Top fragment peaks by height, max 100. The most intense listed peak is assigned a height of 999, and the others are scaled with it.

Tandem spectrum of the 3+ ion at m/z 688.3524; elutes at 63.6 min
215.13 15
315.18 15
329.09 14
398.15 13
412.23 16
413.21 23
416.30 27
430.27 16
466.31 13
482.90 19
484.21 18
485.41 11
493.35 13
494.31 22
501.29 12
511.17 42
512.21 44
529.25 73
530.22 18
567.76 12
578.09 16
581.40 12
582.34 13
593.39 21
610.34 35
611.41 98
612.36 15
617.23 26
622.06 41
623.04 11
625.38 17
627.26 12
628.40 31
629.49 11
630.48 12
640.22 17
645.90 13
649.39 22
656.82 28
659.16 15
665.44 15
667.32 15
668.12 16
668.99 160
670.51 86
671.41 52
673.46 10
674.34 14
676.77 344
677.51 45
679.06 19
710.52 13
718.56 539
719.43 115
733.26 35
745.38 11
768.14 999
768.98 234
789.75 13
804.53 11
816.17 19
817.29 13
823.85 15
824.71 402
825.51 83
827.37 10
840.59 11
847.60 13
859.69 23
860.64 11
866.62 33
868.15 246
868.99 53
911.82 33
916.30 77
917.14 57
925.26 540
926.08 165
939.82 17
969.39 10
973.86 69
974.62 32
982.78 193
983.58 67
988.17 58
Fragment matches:
  416.30 b4
  494.31 y3
  511.17 b5-H2O
  529.25 b5
  530.22 b5 13C
  610.34 b6-H2O
  628.40 b6
  629.49 b6 13C
  656.82 b12 2+
  668.99 y10 2+
  718.56 y11 2+
  768.14 y12 2+
  824.71 y13 2+
  868.15 y14 2+
  925.26 y15 2+
  982.78 y16 2+
Best candidate: VDNSLVVDEEVIEQYRR, probability 99%
PTMs: none
Molecular formula: C88H143N25O32
Calculated monoisotopic mass: 2062.0331 Da
Explained intensity: 57%
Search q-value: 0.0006

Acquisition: In terms of species, the sample is from Clostridioides difficile 050-P50-2011. Conditions of this sample: material: cells (cytoplasmic proteome); genotype: wild type; treatment: low iron; dose: 0.2 µM iron; time: exponential growth phase; medium: Clostridium difficile minimal medium (CDMM). Protease: trypsin. Peptides were fragmented with CID and the spectra were recorded on LTQ Orbitrap Elite. MS2 resolution: low (0.5 m/z tolerance).